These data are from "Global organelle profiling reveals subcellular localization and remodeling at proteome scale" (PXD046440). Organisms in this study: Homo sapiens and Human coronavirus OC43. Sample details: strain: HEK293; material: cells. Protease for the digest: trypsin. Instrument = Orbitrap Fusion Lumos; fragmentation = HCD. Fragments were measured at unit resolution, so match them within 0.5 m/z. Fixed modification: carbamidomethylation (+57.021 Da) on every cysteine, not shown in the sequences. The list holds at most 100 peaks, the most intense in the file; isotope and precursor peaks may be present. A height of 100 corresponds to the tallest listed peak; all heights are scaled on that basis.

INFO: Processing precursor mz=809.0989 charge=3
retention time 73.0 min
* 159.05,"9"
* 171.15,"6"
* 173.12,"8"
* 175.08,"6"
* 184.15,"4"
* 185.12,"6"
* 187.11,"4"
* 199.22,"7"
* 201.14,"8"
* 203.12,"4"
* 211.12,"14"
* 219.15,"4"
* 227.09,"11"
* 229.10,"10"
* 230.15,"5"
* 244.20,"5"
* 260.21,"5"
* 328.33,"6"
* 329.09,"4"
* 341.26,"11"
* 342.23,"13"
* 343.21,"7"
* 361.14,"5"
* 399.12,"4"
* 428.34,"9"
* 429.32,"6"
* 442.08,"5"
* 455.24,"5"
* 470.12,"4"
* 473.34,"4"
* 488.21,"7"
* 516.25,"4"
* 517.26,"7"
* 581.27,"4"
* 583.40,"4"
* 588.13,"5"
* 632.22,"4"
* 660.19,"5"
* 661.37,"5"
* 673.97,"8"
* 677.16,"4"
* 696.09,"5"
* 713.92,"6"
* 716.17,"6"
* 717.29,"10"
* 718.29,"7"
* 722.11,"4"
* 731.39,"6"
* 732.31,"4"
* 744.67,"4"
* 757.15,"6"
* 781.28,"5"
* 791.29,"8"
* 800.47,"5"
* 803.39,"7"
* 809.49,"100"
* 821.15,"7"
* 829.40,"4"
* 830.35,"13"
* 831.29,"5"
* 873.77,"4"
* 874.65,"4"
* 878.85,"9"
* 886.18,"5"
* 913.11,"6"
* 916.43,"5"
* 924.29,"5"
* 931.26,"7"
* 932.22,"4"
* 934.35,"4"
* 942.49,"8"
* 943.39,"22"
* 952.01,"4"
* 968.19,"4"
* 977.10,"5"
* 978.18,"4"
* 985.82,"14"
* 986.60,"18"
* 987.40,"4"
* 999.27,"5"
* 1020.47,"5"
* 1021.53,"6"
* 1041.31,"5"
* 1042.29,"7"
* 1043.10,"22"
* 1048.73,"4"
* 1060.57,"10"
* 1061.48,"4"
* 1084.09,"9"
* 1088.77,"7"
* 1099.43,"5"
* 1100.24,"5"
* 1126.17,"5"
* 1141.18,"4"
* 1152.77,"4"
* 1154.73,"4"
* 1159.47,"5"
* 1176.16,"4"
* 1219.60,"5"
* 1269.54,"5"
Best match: LDVLEGENAVLLVETLEAGVEGR
Confidence in the match: secure, 99%
Modifications: none
Molecular formula: C105H177N27O38
Bond coverage: 11 of 22
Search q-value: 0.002
Protein match: Obscurin-like protein 1 (OBSL1, O75147)
Protein's organism: Homo sapiens
Observed mass: 2424.275 Da
Order not fixed by the main ion series: L1-D2, L4-L12, G19-V20, E21-G22
Labelled peaks:
m/z 175.08: y1 +R
m/z 361.14: y3 +EG
m/z 517.26: y5 +GV
m/z 588.13: y6 +A
m/z 717.29: y7 +E
m/z 830.35: y8 +L
m/z 931.26: y9 +T
m/z 1060.57: y10 +E
m/z 1159.47: y11 +V
m/z 1099.43: y21^2
m/z 229.10: b2 +LD
m/z 328.33: b3 +V
m/z 1126.17: b22^2
m/z 211.12: b2-18
m/z 201.14: a2
m/z 803.39: precursor-18^3
m/z 831.29: y8 M+1
m/z 932.22: y9 M+1
m/z 1061.48: y10 M+1